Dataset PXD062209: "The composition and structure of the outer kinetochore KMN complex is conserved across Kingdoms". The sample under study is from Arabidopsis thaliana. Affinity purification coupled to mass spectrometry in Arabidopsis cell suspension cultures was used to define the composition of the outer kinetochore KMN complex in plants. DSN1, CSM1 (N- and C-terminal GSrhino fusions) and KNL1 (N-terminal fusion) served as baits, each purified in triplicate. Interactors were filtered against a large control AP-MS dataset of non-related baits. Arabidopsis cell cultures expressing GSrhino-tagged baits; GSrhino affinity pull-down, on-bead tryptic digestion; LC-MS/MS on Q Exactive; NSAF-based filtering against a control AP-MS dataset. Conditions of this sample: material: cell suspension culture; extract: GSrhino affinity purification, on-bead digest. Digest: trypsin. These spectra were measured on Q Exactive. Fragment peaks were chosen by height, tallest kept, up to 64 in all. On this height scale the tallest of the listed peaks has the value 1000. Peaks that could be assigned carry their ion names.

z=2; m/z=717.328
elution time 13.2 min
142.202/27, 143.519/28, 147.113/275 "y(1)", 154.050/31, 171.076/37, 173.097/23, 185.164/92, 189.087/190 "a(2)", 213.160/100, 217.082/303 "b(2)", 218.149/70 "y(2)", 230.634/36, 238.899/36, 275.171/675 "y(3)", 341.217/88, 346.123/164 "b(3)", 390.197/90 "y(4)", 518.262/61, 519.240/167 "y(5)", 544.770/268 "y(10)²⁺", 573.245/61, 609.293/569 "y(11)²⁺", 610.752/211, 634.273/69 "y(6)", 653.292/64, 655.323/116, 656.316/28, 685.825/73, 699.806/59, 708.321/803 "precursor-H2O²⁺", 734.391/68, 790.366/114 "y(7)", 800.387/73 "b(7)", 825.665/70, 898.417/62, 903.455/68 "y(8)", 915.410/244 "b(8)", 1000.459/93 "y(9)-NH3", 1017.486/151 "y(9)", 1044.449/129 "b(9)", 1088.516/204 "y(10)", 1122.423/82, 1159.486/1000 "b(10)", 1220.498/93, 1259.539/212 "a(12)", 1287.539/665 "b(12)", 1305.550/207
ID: SEEANLRDEDGAK, probability 0.99
PTMs: none
Chemical formula: C56H92N18O26
Explained intensity: 79%
Cleavages seen: 11 of 12
Order not fixed by the main ion series: S1-E2